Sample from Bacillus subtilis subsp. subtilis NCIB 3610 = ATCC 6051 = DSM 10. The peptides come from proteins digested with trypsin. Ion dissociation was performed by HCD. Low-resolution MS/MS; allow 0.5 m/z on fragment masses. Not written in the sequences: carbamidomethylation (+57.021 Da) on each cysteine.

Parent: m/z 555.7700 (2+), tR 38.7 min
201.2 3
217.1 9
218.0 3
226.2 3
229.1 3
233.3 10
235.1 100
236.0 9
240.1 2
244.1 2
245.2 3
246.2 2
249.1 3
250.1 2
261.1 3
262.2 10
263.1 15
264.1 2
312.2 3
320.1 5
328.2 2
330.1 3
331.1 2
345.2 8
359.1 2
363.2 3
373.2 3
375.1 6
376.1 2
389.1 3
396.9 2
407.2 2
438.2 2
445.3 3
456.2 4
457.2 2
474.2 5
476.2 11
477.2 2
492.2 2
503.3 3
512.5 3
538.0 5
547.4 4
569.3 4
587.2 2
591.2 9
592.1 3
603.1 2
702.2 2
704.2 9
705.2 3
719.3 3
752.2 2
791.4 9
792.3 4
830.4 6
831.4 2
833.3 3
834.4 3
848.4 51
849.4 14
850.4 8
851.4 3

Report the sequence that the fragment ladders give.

The neutral mass calculated from the precursor m/z 555.7700 and charge 2+ is 1109.525 Da.

y series | from C-terminus | start H2O + H+ (19.018):
y2 262.2: +243.2 = a gap that could be D + K/Q, or E + N, or G + W, or R + S
y3 375.1: +112.9 = L/I
y4 476.2: +101.1 = T
y5 591.2: +115.0 = D
y6 704.2: +113.0 = L/I
y7 791.4: +87.2 = S
y8 848.4: +57.0 = G
How far from the last y ion to MH+? 262.1 = a gap that could be D + F, or D + M(+15.99), or M + M, or V + Y

For the b series, read from the N-terminus and start from a proton (1.007):
b2 263.1: +262.1 = a gap that could be D + F, or D + M(+15.99), or M + M, or V + Y
b3 320.1: +57.0 = G

The steps fix {262.1}GSLDTL{243.2}, where a mass stands for residues that they leave open. Leu and Ile weigh the same, so both are written L.

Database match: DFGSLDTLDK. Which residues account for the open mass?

DF accounts for the 262.1 gap (calc. 262.095).
DK accounts for the 243.2 gap (calc. 243.122).
Calculated mass 1109.524 Da; observed 1109.525 Da.

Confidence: high, 99%
Peak annotations: 235.1 a2 | 848.4 y8 | 263.1 b2 | 476.2 y4 | 262.2 y2 | 591.2 y5 | 791.4 y7 | 704.2 y6 | 830.4 y8-H2O | 375.1 y3 | 320.1 b3 | 792.3 y7 isotope | 592.1 y5 isotope | 389.1 b4-H2O | 705.2 y6 isotope | 244.1 y2-H2O | 477.2 y4 isotope | 376.1 y3 isotope